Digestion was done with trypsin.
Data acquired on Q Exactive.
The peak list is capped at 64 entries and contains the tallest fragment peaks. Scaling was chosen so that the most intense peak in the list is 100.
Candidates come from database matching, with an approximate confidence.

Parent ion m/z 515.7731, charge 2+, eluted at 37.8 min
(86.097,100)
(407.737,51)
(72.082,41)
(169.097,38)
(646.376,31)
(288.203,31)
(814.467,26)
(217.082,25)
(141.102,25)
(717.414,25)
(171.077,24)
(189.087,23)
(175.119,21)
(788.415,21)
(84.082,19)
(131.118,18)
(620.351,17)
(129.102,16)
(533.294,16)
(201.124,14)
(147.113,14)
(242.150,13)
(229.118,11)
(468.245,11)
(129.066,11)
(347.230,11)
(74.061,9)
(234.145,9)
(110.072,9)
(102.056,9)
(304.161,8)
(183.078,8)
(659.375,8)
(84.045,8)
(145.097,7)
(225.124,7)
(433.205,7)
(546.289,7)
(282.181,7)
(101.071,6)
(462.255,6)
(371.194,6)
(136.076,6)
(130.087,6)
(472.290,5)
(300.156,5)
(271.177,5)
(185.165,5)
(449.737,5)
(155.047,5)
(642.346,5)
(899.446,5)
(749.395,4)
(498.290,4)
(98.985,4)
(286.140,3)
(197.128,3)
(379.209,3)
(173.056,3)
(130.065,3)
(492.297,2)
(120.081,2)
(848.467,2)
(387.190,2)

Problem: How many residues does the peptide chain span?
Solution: 10 residues long.

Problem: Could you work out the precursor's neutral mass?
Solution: Result 1029.532 Da; calc: (m/z − 1.00728) × 2.

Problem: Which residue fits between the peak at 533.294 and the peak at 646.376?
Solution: That is a gap of 113.082, so it matches leucine or isoleucine (L/I) (residue mass 113.084).

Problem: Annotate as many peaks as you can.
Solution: 86.097 -> immonium L/I, 407.737 -> y_8^2, 169.097 -> internal PA, 646.376 -> y_6, 814.467 -> y_8, 217.082 -> b_2, 141.102 -> internal PA-CO, 717.414 -> y_7, 189.087 -> a_2, 84.082 -> immonium K-NH3, 129.102 -> y_1-H2O, 533.294 -> y_5, 201.124 -> internal LS, 147.113 -> y_1, 229.118 -> internal DL, 468.245 -> internal PAIAD, 347.230 -> y_3, 74.061 -> a_1, 234.145 -> y_2, 282.181 -> internal PAI, 462.255 -> y_4, 371.194 -> internal AIAD, 130.087 -> y_1-NH3, 300.156 -> internal IAD, 286.140 -> a_3, 387.190 -> internal ADLS

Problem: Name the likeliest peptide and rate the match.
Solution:
1. TDPAIADLSK [0.99]